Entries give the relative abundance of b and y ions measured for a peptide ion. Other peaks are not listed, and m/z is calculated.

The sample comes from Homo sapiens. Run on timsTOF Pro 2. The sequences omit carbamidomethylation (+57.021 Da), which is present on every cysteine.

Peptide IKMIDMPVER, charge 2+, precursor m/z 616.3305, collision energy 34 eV
242.186	29	b2
373.227	60	b3
403.230	7	y3
500.283	64	y4
631.323	93	y5
732.378	22	b6
746.350	49	y6
859.434	22	y7
990.475	100	y8
1118.570	16	y9

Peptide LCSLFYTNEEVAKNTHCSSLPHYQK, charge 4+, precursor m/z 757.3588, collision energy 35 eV
274.122	39	b2
361.154	100	b3
438.235	45	y3
560.266	41	y9^2+
575.294	31	y4
621.307	8	b5
628.796	31	y10^2+
672.346	72	y5
736.341	57	y12^2+
784.370	7	b6
785.430	16	y6
800.388	19	y13^2+
835.907	7	y14^2+
872.462	31	y7
885.417	31	b7
885.441	7	y15^2+
949.963	46	y16^2+
959.495	16	y8
999.460	9	b8
1014.484	16	y17^2+
1071.505	46	y18^2+
1119.525	22	y9
1121.499	7	b19^2+
1122.029	34	y19^2+
1128.503	7	b9
1203.561	34	y20^2+
1256.584	35	y10
1257.546	9	b10
1277.095	52	y21^2+
1356.614	16	b11
1471.675	8	y12

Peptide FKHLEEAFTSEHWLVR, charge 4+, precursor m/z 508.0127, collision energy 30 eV
274.187	100	y2
276.171	29	b2
328.182	57	b5^2+
387.271	30	y3
420.230	17	y6^2+
463.746	62	y7^2+
514.270	13	y8^2+
526.314	36	b4
552.280	41	b9^2+
573.351	70	y4
710.410	83	y5
839.452	39	y6
855.436	39	b7
926.484	29	y7
1027.532	42	y8
1174.600	29	y9

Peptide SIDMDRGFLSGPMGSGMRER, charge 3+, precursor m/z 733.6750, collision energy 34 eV
396.693	76	y7^2+
447.191	77	b4
510.739	85	y9^2+
539.250	37	y10^2+
582.766	46	y11^2+
590.277	70	b11^2+
591.303	32	y4
735.357	79	y6
741.353	100	y14^2+
775.340	32	b7
792.378	17	y7
922.409	30	b8
923.419	38	y8
999.951	66	y18^2+
1012.953	56	b19^2+
1035.493	39	b9
1122.525	52	b10
1179.546	37	b11

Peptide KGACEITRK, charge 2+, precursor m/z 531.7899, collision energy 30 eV
517.346	67	y4
646.388	16	y5
659.318	72	b6
806.419	100	y6
877.456	61	y7
934.477	45	y8

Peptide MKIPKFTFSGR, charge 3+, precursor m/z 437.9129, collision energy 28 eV
319.172	13	y3
373.225	77	b6^2+
373.227	33	b3
421.730	100	y7^2+
466.241	29	y4
470.256	75	y8^2+
567.289	75	y5
598.375	55	b5
714.357	89	y6
842.452	53	y7
939.505	43	y8

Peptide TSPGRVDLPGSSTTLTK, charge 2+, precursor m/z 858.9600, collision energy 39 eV
248.160	34	y2
361.245	78	y3
462.292	20	y4
499.262	75	b5
563.340	33	y5
598.331	100	b6
650.372	59	y6
713.358	73	b7
737.404	77	y7
794.425	16	y8
826.442	66	b8
891.478	38	y9
980.516	52	b10
1004.562	38	y10
1067.548	38	b11
1255.628	38	b13
1356.675	19	b14
1469.759	34	b15
1570.807	19	b16